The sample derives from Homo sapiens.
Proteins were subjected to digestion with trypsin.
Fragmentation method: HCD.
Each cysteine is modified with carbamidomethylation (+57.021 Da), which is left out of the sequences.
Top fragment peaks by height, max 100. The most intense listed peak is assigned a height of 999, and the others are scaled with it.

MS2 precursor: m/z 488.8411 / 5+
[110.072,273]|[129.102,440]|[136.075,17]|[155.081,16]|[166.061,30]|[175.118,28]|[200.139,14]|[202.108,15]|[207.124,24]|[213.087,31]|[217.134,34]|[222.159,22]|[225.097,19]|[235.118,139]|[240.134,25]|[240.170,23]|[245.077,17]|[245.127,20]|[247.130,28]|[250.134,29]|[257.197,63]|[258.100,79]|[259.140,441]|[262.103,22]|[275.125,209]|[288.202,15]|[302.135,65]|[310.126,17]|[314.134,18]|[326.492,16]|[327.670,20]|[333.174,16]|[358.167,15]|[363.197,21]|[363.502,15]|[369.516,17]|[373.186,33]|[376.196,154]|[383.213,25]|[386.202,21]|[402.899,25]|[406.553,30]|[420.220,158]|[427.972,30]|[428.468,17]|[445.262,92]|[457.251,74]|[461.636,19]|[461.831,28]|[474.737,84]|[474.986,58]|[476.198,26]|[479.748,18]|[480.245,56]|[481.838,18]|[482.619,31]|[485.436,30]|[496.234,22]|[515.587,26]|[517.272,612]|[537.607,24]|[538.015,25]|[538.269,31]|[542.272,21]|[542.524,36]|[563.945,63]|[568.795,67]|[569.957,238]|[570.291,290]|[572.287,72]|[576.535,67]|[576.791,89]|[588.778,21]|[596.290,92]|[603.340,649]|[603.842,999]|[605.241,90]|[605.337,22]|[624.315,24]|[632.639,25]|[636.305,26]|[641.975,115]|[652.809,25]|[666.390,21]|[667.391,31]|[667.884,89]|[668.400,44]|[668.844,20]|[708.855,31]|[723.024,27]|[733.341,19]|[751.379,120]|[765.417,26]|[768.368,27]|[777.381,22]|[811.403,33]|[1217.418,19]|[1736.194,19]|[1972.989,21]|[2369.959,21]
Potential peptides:
  HHSGGEKPFQAQKQEPHPGTSR (almost certain, 99%)
Mods: none | Bond coverage: 15 of 21 | Source protein: Ribonucleases P/MRP protein subunit POP1 (POP1, Q99575) | Residues: 34-55 | Taxon: Homo sapiens | Residues whose order the peaks leave open: S3-G5, Q10-A11, K13-E15, T20-S21
Fragment annotation: imm H = 110.072; y(1) = 175.118; y(2)-NH3 = 245.127; a(2) = 247.130; y(5)-H2O^2 = 250.134; y(5)^2 = 259.140; b(2) = 275.125; b(9)^3 = 326.492; y(6)^2 = 327.670; b(7)-H2O^2 = 358.167; y(3) = 363.197; internal PFQ = 373.186; y(7)^2 = 376.196; internal KQE = 386.202; y(4) = 420.220; b(5) = 476.198; prec-NH3^5 = 485.436; y(9)-NH3^2 = 496.234; y(5) = 517.272; y(14)^3 = 537.607; b(15)^3 = 563.945; y(10)^2 = 568.795; y(15)^3 = 569.957; y(15)^3 iso1 = 570.291; b(11)^2 = 588.778; b(16)^3 = 596.290; b(6) = 605.241; y(11)-NH3^2 = 624.315; b(17)^3 = 641.975; b(12)^2 = 652.809; b(7) = 733.341; y(7) = 751.379; y(21)^3 = 768.368